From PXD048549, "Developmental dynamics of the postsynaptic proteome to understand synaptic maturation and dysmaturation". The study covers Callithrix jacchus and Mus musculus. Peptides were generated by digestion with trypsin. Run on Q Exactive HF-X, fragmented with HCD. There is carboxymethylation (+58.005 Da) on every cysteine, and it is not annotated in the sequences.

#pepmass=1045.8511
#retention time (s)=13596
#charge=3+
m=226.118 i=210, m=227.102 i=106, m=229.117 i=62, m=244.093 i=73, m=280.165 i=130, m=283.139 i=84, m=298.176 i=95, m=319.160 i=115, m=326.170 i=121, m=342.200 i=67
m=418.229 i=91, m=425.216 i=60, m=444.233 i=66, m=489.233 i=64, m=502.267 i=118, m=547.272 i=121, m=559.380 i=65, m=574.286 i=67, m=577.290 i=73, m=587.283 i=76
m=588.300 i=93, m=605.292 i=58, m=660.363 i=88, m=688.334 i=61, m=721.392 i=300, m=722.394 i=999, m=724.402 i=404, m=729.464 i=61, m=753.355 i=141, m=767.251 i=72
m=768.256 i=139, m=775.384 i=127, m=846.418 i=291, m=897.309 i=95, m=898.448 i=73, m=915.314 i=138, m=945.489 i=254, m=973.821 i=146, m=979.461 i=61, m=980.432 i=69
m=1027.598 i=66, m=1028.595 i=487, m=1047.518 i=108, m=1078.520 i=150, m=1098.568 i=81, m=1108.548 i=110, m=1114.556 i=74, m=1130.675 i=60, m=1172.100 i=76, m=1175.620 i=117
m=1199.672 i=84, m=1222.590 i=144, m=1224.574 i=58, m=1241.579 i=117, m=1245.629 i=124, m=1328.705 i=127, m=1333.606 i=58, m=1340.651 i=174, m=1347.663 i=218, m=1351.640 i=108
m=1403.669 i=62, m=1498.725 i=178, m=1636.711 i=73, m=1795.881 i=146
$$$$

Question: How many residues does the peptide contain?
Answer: Number of residues: 27.

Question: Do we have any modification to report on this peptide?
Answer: No modification to report.

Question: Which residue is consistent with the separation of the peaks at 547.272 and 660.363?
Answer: The difference is 113.091, which corresponds to leucine or isoleucine (L/I), residue mass 113.084.

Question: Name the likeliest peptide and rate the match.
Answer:
1) FSKDQFPEVYVPTVFENYVADIEVDGK: high

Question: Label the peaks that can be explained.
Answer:
  280.165 internal VPT-H2O
  298.176 internal VPT
  319.160 y3
  326.170 internal PEV
  342.200 internal IEV
  418.229 y4
  489.233 internal PEVY
  547.272 y5
  574.286 internal PTVFE
  588.300 internal PEVYV
  660.363 y6
  688.334 internal PTVFEN
  753.355 b6
  775.384 y7
  846.418 y8
  898.448 y16 2+
  945.489 y9
  979.461 b8
  1078.520 b9
  1108.548 y10
  1222.590 y11
  1224.574 b10-NH3
  1241.579 b10
  1340.651 b11
  1351.640 y12
  1498.725 y13
  1795.881 y16

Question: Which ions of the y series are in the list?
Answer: y3, y4, y5, y6, y7, y8, y9, y10, y11, y12, y13 and y16.

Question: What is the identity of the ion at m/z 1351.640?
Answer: What appears at m/z 1351.640 is y12, namely the last 12 residues (ENYVADIEVDGK), charge 1+.

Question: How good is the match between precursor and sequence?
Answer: The error is +6.1 ppm relative to the theoretical m/z of 1045.8448.

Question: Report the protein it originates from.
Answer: Transforming protein RhoA (Rhoa, Q9QUI0, Mus musculus), residues 25 to 51; it is shared, with other genes numbering 3.